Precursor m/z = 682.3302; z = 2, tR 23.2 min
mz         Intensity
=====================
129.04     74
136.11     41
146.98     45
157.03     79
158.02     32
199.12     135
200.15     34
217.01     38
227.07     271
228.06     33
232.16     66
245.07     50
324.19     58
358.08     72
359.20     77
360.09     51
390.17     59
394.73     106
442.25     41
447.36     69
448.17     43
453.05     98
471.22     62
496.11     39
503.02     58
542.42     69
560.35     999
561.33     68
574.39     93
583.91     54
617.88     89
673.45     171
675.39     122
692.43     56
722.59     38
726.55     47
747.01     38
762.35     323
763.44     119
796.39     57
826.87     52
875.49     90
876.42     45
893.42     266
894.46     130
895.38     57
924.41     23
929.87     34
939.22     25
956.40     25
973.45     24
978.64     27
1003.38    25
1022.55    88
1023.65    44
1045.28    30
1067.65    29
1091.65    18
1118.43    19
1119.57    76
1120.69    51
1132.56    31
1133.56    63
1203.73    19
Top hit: EDPEMSTALSRK
Match confidence: confident, 99%
Mods: none
Error: +0.7 ppm
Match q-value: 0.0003
Order not fixed by the main ion series: A8-L9, S10-R11
Identified fragments: 560.35 = y10++, 762.35 = y7+, 227.07 = b2-H2O+, 893.42 = y8+, 673.45 = prec-H2O++, 894.46 = y8+ iso1, 675.39 = y6+, 763.44 = y7+ iso1, 453.05 = b4-H2O+, 574.39 = y5+, 875.49 = y8-H2O+, 617.88 = y11++, 1022.55 = y9+, 1119.57 = y10+, 129.04 = y1-H2O+, 447.36 = y8++, 471.22 = b4+, 390.17 = y3+, 324.19 = b3-H2O+, 1120.69 = y10+ iso1, 245.07 = b2+, 146.98 = y1+, 1023.65 = y9+ iso1, 217.01 = a2+, 956.40 = b9-H2O+

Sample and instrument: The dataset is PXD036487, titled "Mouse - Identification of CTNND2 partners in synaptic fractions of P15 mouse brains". Taxon: Mus musculus. Recorded for this sample: strain: Swiss; material: brain synaptic membrane fraction; time: postnatal day 15. The digest was prepared with trypsin. Which instrument and fragmentation? Orbitrap Fusion and HCD. Low-resolution MS/MS; allow 0.5 m/z on fragment masses.